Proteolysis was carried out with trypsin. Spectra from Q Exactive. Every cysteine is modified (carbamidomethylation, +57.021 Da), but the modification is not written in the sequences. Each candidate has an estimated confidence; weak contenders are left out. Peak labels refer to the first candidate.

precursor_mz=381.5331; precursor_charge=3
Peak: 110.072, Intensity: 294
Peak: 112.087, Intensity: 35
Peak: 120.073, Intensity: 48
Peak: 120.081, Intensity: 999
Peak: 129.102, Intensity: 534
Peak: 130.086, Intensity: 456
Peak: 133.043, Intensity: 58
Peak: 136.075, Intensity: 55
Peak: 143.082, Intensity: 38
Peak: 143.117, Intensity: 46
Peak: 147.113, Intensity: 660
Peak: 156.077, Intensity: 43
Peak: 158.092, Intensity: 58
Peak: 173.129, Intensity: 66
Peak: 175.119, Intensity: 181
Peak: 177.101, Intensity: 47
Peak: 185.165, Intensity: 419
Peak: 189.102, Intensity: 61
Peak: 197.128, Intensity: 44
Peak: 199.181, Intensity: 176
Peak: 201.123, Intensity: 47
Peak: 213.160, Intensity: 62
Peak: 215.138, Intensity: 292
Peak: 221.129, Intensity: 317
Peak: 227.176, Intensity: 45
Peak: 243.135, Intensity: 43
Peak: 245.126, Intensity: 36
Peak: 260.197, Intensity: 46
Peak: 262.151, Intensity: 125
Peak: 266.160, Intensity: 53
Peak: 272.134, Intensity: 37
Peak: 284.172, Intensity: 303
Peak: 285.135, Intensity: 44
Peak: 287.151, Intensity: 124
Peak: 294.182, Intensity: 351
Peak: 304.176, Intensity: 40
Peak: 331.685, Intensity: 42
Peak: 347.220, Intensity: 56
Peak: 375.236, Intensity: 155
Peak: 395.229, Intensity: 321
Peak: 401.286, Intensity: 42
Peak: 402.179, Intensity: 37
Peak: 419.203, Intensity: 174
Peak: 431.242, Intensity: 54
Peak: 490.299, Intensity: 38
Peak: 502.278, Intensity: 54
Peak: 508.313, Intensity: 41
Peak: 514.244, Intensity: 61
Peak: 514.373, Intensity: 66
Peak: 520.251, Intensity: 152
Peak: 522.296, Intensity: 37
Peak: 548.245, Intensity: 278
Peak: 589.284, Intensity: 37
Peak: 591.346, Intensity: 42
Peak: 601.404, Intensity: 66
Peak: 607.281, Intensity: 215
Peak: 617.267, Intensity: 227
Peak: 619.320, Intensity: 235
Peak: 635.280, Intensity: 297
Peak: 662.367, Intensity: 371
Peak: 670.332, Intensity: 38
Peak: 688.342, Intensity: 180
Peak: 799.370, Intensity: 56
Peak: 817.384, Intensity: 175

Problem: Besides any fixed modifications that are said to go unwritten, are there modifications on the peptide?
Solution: No modification to report.

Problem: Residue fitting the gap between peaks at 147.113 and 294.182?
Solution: The separation is 147.069, consistent with phenylalanine (F) at residue mass 147.068.

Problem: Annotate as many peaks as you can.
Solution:
147.113	y1 +K
294.182	y2 +F
395.229	y3 +T
508.313	y4 +L
304.176	b2 +FR
419.203	b3 +D
548.245	b4 +E
635.280	b5 +S
129.102	y1-H2O
130.086	y1-NH3
490.299	y4-H2O
287.151	b2-NH3
402.179	b3-NH3
617.267	b5-H2O
520.251	a4
607.281	a5
173.129	int(SL-CO)
197.128	int(LT-H2O)
201.123	int(SL)
215.138	int(LT)
272.134	int(RD)
112.087	Imm-R-NH3
120.081	Imm-F

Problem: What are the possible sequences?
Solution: FRDESLTFK (very high)
Another precursor seems to contribute: VILEGEAFHK (3+, m/z 381.55): b2 213.160, y2 284.172, y3 431.242, y4 502.278, y6 688.342, y7 817.384